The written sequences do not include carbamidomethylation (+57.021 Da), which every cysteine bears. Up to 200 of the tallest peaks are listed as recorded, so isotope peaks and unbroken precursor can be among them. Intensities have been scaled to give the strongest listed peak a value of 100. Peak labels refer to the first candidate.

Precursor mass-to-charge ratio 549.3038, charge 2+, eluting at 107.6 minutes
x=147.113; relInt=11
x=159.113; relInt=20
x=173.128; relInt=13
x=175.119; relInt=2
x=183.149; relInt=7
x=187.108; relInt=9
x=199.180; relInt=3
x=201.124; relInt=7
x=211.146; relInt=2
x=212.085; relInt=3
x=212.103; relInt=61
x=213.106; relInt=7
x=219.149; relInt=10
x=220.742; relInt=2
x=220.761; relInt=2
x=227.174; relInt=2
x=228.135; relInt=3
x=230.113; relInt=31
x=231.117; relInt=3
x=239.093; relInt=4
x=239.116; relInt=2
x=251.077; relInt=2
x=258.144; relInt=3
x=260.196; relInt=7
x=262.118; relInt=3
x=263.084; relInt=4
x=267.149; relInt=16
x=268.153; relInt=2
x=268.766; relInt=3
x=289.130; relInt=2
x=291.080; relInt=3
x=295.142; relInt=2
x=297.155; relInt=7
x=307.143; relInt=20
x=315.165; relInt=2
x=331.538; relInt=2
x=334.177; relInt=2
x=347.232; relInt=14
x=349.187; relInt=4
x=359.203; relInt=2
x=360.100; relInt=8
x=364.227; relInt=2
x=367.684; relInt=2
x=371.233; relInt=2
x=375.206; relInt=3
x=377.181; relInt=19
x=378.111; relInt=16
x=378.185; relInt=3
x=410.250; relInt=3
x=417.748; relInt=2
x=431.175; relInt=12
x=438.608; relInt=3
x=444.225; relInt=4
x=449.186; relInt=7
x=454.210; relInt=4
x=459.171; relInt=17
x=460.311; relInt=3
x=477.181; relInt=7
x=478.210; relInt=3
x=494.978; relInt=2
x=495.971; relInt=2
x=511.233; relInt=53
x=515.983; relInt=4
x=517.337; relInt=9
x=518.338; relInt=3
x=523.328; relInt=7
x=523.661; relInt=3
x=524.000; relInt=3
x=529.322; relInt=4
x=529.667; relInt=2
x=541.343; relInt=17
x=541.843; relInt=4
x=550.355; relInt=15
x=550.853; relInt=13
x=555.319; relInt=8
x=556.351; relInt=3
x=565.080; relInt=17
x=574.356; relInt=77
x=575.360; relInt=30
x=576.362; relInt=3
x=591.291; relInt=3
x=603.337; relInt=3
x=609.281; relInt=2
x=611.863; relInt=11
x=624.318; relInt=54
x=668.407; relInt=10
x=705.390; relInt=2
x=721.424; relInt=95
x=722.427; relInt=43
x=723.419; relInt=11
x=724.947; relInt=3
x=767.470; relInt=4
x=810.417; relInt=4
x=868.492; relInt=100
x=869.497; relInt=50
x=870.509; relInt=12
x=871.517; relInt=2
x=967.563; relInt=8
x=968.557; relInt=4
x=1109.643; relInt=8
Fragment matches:
  147.113 y1
  260.196 y2
  347.232 y3
  460.311 y4
  517.337 y5
  574.356 y6
  721.424 y7
  868.492 y8
  967.563 y9
  230.113 b2
  377.181 b3
  556.351 y6-18
  212.103 b2-18
  349.187 a3
  173.128 internal LS-28
  201.124 internal LS
  228.135 internal GGL
  258.144 internal GLS
  262.118 internal FGG
  267.149 internal FF-28
  295.142 internal FF
  315.165 internal GGLS
  375.206 internal FGGL
  213.106 b2-18 isotope
  231.117 b2 isotope
  268.153 internal FF-28 isotope
  378.185 b3 isotope
  518.338 y5 isotope
  575.360 y6 isotope
  576.362 y6 2nd isotope
  722.427 y7 isotope
  869.497 y8 isotope
Sequences that fit:
1. [+43.0058]-SVFFGGLSIK - 99%
Error: +1.2 ppm
Cleavages seen: 9 of 9
Protein match: ATP-dependent RNA helicase DDX39A (DDX39A, O00148)
Protein's organism: Homo sapiens
Measured neutral mass: 1096.593 Da
Residues whose order the peaks leave open: none

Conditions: Sample organism: Homo sapiens. Sample conditions: strain: NB4; material: cells; medium: RPMI-1640; method: label-free nanoLC-MS/MS, Q Exactive, Top10 HCD. Which fragmentation method? HCD.